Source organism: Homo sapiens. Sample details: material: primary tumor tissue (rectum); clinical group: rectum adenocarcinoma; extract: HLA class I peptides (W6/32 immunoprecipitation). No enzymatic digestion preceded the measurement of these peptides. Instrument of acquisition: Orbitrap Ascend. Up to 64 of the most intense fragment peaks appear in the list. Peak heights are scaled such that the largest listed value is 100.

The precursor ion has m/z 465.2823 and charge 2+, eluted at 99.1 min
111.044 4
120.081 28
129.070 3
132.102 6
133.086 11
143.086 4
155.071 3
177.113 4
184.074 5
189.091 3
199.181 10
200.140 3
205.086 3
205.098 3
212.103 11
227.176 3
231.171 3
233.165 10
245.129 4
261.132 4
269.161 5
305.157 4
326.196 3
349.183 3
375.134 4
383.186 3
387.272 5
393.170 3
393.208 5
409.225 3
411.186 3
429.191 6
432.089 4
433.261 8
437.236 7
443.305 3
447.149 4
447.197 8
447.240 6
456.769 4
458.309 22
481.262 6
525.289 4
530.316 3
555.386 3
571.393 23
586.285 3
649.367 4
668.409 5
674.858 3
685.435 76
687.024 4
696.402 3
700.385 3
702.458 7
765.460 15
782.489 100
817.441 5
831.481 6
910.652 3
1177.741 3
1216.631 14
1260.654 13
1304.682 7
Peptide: FPNLARVL 99%
Mods: none
Explained intensity: 55%
Bonds covered: 7 of 7
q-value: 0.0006
Taxon: Homo sapiens
Precursor neutral mass: 928.550 Da
Residues the ladder does not order: none
Fragment ions: immonium F = 120.08, y1 = 132.10, int(PN) = 212.10, y2 = 231.17, b2 = 245.13, y3 = 387.27, precursor-NH3²⁺ = 456.77, y4 = 458.31, y5 = 571.39, y6-NH3 = 668.41, y6 = 685.44, y7-NH3 = 765.46, y7 = 782.49